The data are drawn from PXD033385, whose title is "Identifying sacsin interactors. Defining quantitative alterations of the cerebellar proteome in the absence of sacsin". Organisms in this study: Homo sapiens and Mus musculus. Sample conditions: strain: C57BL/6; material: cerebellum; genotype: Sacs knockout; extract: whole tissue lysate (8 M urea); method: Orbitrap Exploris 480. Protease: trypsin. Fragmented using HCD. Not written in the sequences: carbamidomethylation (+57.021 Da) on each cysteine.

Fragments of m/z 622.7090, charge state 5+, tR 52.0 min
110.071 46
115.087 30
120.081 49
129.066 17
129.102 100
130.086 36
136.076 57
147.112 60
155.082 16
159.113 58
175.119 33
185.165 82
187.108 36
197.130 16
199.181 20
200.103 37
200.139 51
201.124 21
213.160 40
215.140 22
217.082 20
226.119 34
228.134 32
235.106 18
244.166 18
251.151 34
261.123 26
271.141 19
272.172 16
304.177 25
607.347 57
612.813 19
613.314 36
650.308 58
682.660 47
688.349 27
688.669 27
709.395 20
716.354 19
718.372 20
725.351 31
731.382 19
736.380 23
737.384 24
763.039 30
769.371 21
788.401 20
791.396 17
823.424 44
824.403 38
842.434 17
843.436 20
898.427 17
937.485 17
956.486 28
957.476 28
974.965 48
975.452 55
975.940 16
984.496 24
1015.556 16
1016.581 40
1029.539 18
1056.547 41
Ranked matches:
- HLANATTDLMKLDHEEEPQLSEPYLSK (high)
PTMs: none
Chemical formula: C135H213N35O47S
Calculated mass: 3108.5074 Da
Precursor mass error: +0.4 ppm
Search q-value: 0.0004
Residues whose order the peaks leave open: H1-L2, A3-D8, M10-K11, L12-E17, P23-S26
Peaks accounted for:
ion	m/z
y1	147.112
y5	607.347
y5^2	304.177
y6	736.380
y7	823.424
y16^2	957.476
b2	251.151
b8	824.403
b9	937.485
b17^2	974.965
b17^3	650.308
b18^3	682.660
b19^3	725.351
b20^3	763.039
y1-H2O	129.102
y1-NH3	130.086
y6-H2O	718.372
imm(H)	110.071
imm(Y)	136.076